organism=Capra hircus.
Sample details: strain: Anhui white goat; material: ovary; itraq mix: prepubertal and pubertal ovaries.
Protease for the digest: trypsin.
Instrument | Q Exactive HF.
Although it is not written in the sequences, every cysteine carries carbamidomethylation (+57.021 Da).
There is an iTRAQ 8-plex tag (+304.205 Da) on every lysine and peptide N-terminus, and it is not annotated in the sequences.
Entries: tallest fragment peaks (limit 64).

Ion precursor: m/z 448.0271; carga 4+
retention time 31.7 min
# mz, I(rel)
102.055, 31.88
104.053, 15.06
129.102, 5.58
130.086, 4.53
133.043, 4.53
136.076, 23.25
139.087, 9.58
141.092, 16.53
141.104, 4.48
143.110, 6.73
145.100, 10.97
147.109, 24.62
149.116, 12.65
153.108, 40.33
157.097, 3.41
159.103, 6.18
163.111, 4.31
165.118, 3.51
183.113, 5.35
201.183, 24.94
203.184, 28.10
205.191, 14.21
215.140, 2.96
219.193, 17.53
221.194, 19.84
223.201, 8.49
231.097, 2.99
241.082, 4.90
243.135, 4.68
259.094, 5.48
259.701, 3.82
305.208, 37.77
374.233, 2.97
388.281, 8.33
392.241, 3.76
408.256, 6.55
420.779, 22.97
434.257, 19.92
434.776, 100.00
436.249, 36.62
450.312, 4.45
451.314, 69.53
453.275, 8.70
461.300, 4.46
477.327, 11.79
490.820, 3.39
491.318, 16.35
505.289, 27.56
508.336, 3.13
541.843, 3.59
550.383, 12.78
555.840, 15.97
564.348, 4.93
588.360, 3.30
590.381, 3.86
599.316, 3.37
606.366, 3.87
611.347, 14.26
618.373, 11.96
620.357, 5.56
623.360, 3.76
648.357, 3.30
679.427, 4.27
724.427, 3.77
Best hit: MKIEEVK, 0.99
Backbone bonds with an ion: 6 of 6 | Species: Capra hircus | Neutral mass: 1788.079 Da
Assigned peaks:
y1+: 451.314
y2+: 550.383
y3+: 679.427
b1+: 436.249
b2++: 434.776
b3++: 491.318
b4++: 555.840
b5++: 620.357
a1+: 408.256
immonium E: 102.055
immonium M: 104.053
cleaved tag: 305.208